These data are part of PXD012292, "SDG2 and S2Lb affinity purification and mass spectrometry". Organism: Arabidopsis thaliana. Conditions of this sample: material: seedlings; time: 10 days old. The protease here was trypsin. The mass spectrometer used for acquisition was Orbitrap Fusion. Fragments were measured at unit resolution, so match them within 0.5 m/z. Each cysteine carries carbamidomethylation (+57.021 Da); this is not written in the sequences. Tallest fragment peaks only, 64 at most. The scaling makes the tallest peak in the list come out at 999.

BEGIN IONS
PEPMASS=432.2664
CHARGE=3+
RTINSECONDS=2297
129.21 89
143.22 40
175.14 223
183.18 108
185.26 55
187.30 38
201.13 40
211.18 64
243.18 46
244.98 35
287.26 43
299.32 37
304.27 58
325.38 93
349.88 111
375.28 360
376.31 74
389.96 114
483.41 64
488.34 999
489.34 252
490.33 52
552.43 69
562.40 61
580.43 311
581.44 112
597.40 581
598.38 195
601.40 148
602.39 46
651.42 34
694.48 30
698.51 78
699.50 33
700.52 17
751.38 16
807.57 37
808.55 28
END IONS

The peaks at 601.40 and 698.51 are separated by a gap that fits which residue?
With a residue mass of 97.05, proline (P) matches the gap of 97.11.

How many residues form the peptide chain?
Number of residues: 12.

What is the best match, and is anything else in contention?
KLIAGNPLLAER (secure)

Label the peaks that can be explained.
y4 488.34; b6 597.40; y3 375.28; y4 M+1 489.34; y1 175.14; b6 M+1 598.38; y5 601.40; y6^2 349.88; y6 698.51; y3 M+1 376.31; b5 483.41; y2 304.27; y5 M+1 602.39; y2-17 287.26; b6^2 299.32; b8 807.57; y6 M+1 699.50; b7 694.48